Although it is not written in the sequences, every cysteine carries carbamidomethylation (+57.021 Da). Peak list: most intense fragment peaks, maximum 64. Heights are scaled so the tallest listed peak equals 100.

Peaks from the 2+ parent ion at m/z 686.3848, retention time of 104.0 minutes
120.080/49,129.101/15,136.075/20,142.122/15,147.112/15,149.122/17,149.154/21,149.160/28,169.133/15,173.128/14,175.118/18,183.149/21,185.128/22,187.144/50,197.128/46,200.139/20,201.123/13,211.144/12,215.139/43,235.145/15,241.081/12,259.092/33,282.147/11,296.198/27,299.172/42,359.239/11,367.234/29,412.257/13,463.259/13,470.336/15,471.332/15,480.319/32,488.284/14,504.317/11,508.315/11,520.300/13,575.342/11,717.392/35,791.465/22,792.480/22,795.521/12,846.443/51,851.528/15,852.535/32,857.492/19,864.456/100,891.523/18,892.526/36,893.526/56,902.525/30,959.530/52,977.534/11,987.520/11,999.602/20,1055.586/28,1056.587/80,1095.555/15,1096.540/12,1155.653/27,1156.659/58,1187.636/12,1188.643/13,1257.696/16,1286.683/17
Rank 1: unassigned

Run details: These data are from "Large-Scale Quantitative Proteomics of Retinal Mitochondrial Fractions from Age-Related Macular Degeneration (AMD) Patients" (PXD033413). The biological source of the sample is Homo sapiens. Recorded for this sample: material: retinal pigment epithelium, organelle-enriched fraction; clinical group: early AMD (Minnesota Grading System stage 2). Proteolysis was carried out with trypsin. The instrument used was Orbitrap Fusion Lumos.